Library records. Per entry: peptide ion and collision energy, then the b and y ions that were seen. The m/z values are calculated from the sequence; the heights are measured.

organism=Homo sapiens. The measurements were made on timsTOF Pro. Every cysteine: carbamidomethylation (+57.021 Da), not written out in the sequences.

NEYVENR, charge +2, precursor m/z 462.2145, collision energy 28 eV
289.162, 69 "y2+"
418.204, 81 "y3+"
517.273, 83 "y4+"
680.336, 100 "y5+"
809.379, 39 "y6+"

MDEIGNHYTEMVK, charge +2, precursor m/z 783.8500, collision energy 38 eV
247.075, 50 "b2+"
376.117, 85 "b3+"
377.222, 87 "y3+"
489.201, 71 "b4+"
506.264, 34 "y4+"
607.312, 100 "y5+"
770.375, 75 "y6+"
797.325, 80 "b7+"
907.434, 87 "y7+"
960.388, 34 "b8+"
1021.477, 45 "y8+"
1061.436, 56 "b9+"
1078.499, 55 "y9+"
1190.478, 76 "b10+"
1191.583, 45 "y10+"
1320.625, 8 "y11+"
1321.519, 48 "b11+"
1420.587, 60 "b12+"

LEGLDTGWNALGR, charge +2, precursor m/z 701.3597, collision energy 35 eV
232.140, 45 "y2+"
300.155, 100 "b3+"
528.266, 74 "b5+"
530.305, 43 "y5+"
629.314, 76 "b6+"
686.336, 81 "b7+"
716.384, 55 "y6+"
773.405, 84 "y7+"
874.453, 62 "y8+"
989.480, 76 "y9+"
1159.585, 51 "y11+"
1288.628, 42 "y12+"

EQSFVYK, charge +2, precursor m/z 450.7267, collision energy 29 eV
310.176, 60 "y2+"
345.140, 79 "b3+"
409.245, 47 "y3+"
556.313, 82 "y4+"
643.345, 100 "y5+"
771.404, 82 "y6+"

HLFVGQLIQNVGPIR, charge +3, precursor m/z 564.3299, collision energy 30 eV
385.256, 29 "y3+"
442.277, 47 "y4+"
497.287, 38 "b4+"
541.346, 4 "y5+"
554.309, 39 "b5+"
655.389, 31 "y6+"
682.367, 63 "b6+"
783.447, 100 "y7+"
795.451, 45 "b7+"
896.531, 21 "y8+"
908.535, 12 "b8+"
1036.594, 34 "b9+"
1150.637, 20 "b10+"

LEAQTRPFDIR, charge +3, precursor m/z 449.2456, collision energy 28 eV
288.203, 100 "y2+"
324.179, 48 "y5++"
403.230, 38 "y3+"
516.783, 41 "y8++"
543.277, 25 "b5+"
550.298, 21 "y4+"
552.301, 65 "y9++"
616.823, 45 "y10++"
647.351, 34 "y5+"
796.431, 21 "b7+"

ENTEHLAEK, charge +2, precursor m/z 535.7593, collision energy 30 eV
276.155, 76 "y2+"
460.277, 66 "y4+"
597.336, 100 "y5+"
611.242, 46 "b5+"
795.363, 59 "b7+"
827.426, 81 "y7+"
924.406, 32 "b8+"
941.469, 54 "y8+"

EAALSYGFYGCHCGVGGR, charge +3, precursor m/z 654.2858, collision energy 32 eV
272.124, 43 "b3+"
289.162, 18 "y3+"
385.208, 30 "b4+"
445.252, 15 "y5+"
480.200, 33 "y9++"
561.732, 33 "y10++"
605.282, 21 "y6+"
635.266, 35 "y11++"
663.777, 39 "y12++"
742.341, 14 "y7+"
745.309, 46 "y13++"
788.825, 100 "y14++"
845.367, 27 "y15++"
880.885, 25 "y16++"
902.372, 25 "y8+"
959.393, 23 "y9+"
1122.457, 22 "y10+"
1326.547, 29 "y12+"

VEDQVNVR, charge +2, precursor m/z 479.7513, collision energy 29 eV
274.187, 32 "y2+"
388.230, 36 "y3+"
472.204, 35 "b4+"
487.299, 21 "y4+"
615.357, 79 "y5+"
685.315, 15 "b6+"
730.384, 78 "y6+"
859.427, 100 "y7+"

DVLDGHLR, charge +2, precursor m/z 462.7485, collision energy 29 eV
288.203, 23 "y2+"
425.262, 20 "y3+"
482.283, 85 "y4+"
500.235, 18 "b5+"
597.310, 45 "y5+"
710.394, 100 "y6+"